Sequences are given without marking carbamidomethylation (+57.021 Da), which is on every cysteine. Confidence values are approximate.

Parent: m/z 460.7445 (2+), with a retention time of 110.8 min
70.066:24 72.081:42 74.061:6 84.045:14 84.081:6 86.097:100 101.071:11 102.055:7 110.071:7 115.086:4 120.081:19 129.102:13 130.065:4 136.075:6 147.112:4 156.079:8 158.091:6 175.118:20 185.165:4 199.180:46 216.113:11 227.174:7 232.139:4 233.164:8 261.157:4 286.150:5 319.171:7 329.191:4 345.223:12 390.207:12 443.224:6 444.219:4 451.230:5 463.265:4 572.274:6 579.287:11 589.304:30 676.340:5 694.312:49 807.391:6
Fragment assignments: 84.045 (immonium E-18), 86.097 (immonium L/I), 101.071 (immonium Q), 102.055 (immonium E), 120.081 (immonium F), 158.091 (y1-17), 175.118 (y1), 199.180 (a2), 227.174 (b2), 286.150 (y2-18), 451.230 (y3), 579.287 (y4), 694.312 (y5), 807.391 (y6)
Assignment: LIDQFER (near certain)
Elemental formula: C41H65N11O13 | Calculated mass: 919.4763 Da | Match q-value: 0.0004 | Neutral mass: 919.474 Da | Order not shown by the fragments: F5-E6

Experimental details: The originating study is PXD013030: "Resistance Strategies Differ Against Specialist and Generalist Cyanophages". Sample conditions: organism: Synechococcus; treatment: cyanophage infection. Proteolytic enzyme: trypsin. Instrument and fragmentation method: Q Exactive, HCD.